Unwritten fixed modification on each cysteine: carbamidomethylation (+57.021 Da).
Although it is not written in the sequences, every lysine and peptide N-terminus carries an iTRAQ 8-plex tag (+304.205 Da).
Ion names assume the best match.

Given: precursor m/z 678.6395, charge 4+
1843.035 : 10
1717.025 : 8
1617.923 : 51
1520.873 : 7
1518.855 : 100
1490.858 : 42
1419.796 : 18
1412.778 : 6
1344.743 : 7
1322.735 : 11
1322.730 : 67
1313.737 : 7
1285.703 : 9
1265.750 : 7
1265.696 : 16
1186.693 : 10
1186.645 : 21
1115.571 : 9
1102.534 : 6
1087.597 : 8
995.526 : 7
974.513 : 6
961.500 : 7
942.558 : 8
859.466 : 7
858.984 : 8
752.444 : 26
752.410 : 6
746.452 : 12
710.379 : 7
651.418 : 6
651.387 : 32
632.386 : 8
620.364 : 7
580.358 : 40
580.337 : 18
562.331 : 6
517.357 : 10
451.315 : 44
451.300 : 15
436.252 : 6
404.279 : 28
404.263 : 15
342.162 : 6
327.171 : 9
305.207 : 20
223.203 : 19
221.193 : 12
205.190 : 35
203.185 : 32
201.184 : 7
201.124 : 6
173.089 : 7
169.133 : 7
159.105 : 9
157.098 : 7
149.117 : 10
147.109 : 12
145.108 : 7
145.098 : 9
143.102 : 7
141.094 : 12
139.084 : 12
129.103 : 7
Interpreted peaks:
m/z 129.103: int GV-28
m/z 157.098: int GV
m/z 201.124: int VT
m/z 404.279: b_1
m/z 451.315: y_1
m/z 517.357: b_2
m/z 580.358: y_2
m/z 632.386: b_3
m/z 651.387: y_3
m/z 752.444: y_4
m/z 942.558: b_6
m/z 1265.696: b_9
m/z 1322.735: b_10
m/z 1419.796: b_11
m/z 1490.858: a_12
m/z 1518.855: b_12
m/z 1617.923: b_13
m/z 1717.025: b_14
m/z 1843.035: b_16-18
Proposed peptide: VLDRPGPPEGPVVVSGVTAEK (confident, 99%)
Mods: only the fixed ones | Elemental formula: C107[13C]14H203N31[15N]2O36 | Theoretical neutral mass: 2710.5479 Da | Matched intensity: 47% | From protein: Titin (TTN, A0ABI8A553) | Species: Felis catus | Measured neutral mass: 2710.529 Da | Stretches of unproven order: R4-G6, P7-E9, S15-V17

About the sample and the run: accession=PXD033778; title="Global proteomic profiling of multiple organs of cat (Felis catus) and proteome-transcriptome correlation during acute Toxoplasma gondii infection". Taxon: Felis catus. Recorded for this sample: time: 7 days post-infection. The digestion used trypsin. Acquisition instrument: TripleTOF 5600.